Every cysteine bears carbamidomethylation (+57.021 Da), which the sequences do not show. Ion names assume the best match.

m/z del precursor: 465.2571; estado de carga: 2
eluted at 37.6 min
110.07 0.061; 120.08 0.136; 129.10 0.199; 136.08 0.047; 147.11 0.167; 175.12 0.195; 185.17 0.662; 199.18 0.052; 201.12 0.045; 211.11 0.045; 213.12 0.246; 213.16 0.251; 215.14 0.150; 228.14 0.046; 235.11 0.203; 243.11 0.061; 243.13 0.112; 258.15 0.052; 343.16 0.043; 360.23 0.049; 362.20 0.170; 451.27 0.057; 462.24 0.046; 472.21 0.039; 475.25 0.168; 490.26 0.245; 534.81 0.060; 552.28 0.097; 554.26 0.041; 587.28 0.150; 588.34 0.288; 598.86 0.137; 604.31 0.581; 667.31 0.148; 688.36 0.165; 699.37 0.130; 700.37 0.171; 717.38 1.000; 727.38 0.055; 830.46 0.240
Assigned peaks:
m/z 147.11: y(1)
m/z 362.20: y(3)
m/z 490.26: y(5)
m/z 604.31: y(6)
m/z 717.38: y(7)
m/z 213.12: b(2)
m/z 129.10: y(1)-18
m/z 258.15: y(2)-17
m/z 587.28: y(6)-17
m/z 700.37: y(7)-17
m/z 228.14: internal-LN
m/z 243.11: internal-NGA
Sequence: [+42.0106]-GLLNGASQK
Est. probability: 99%
Formula: C39H68N12O14 | Error: +2.0 ppm | Share of listed intensity explained: 45% | From protein: Splicing factor 3B subunit 3 (SF3B3, Q15393) | Position in protein: 1080-1088 | Precursor neutral mass: 928.500 Da

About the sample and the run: The sample comes from Homo sapiens. Cleavage enzyme: trypsin. These are HCD spectra.